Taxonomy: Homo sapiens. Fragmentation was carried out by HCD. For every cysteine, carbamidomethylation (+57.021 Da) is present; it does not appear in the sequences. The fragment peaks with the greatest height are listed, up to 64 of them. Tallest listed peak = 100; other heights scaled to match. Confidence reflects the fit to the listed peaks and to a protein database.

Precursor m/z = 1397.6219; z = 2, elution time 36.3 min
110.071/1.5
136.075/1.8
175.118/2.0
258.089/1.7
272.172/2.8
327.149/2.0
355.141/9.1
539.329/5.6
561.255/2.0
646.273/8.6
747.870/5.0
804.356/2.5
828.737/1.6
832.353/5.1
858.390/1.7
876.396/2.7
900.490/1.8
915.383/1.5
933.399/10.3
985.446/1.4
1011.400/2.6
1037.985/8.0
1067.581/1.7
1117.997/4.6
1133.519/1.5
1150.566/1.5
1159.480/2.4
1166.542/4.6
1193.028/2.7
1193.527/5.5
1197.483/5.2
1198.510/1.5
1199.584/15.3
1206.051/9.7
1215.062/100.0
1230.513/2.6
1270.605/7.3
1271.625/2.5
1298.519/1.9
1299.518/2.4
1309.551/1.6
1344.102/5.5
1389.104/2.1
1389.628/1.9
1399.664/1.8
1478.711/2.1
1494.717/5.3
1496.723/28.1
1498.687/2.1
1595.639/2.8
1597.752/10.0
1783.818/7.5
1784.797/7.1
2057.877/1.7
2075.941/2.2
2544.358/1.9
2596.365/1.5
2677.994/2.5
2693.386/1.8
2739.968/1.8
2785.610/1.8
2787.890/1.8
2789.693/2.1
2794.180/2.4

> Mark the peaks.
175.118	y1
272.172	y2
539.329	y5
1199.584	y12
1270.605	y13
1399.664	y14
1496.723	y15
1597.752	y16
1783.818	y17
1037.985	y20^2
1117.997	y21^2
1166.542	y22^2
1215.062	y23^2
1011.400	b9
1197.483	b10
1298.519	b11
1595.639	b14
1478.711	y15-H2O
1206.051	y23-H2O^2
1389.104	p-NH3^2
258.089	internal PC
355.141	internal PPC
646.273	internal PPCPGH
110.071	immonium H
136.075	immonium Y
1299.518	b11 13C

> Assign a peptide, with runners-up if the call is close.
SYDPPCPGHWTPEAPGSGTTCPGLPR
How sure: almost certain, 99%

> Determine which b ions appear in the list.
b9, b10, b11 and b14.

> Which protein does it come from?
Nucleolar protein 3 (NOL3, O60936), residues 104 to 129.